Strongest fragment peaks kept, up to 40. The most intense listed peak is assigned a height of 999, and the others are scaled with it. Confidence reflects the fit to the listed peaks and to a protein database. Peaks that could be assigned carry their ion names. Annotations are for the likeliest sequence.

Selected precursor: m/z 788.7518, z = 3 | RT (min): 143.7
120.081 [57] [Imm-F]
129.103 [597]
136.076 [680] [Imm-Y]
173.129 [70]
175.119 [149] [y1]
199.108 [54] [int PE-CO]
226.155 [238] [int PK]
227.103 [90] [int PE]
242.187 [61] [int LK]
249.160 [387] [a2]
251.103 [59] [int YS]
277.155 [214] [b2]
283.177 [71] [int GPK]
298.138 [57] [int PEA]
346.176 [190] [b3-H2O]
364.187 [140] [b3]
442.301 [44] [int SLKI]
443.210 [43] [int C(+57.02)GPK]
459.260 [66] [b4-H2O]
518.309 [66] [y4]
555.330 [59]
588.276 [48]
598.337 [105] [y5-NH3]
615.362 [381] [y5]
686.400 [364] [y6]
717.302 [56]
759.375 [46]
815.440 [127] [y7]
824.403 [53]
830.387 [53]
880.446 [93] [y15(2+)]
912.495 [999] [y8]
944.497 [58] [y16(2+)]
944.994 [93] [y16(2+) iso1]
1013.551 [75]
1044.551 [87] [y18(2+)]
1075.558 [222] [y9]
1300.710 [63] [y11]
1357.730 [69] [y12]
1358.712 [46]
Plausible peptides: {"IYSLKIEC(+57.02)GPKYPEAPPFVR": "confident"}
Modified residues: carbamidomethylation on C8
Molecular formula: C111H170N26O29S
Calculated mass: 2363.2348 Da
Precursor mass error: -0.5 ppm
Intensity explained: 83%
Bonds covered: 13 of 19
Taxon: Homo sapiens
Precursor neutral mass: 2363.234 Da
Residues whose order the peaks leave open: I1-Y2, I6-C8, P10-K11, P17-V19

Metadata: The sample was obtained from Homo sapiens. Experimental condition: material: peripheral blood mononuclear cells; treatment: untreated control; extract: cytoplasmic proteins; method: LC-MS/MS, Q Exactive. Digest: trypsin. Fragmentation method: HCD.